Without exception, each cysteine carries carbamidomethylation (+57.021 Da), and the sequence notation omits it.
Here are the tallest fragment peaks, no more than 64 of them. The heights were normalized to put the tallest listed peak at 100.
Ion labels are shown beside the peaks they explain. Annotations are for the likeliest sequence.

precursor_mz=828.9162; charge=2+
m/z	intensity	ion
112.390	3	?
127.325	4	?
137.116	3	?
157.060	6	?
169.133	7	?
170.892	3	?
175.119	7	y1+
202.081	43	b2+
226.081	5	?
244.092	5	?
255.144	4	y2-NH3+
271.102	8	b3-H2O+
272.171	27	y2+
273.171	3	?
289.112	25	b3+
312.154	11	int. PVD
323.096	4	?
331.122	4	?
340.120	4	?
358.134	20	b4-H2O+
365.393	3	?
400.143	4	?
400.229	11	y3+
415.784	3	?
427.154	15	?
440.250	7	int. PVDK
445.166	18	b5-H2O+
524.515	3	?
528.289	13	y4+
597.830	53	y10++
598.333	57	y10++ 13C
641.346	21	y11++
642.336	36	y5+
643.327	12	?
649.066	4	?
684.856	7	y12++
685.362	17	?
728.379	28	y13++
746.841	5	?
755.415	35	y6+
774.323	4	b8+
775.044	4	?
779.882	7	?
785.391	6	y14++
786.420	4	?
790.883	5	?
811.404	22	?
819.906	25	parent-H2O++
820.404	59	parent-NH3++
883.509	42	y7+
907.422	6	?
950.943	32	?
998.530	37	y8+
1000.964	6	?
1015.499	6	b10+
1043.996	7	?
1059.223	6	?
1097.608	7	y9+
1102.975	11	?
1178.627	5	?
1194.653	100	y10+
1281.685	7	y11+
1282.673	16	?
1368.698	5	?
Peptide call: SNSSSPVDKLNQQPR
Confidence: 99%
Modifications: none
Elemental formula: C67H113N23O26
Error: -2.9 ppm
Bond coverage: 14 of 14
Organism: Homo sapiens
Observed mass: 1655.818 Da
Residues the ladder does not order: none

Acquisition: The biological source of the sample is Homo sapiens. Conditions of this sample: extract: whole proteome; method: triplex SILAC (light/medium/heavy), basic reversed-phase fractionation, Q Exactive; silac mix: light lenalidomide 1 uM, medium lenalidomide 10 uM, heavy DMSO; fraction: 18. Digest: trypsin. How were the ions fragmented? By HCD.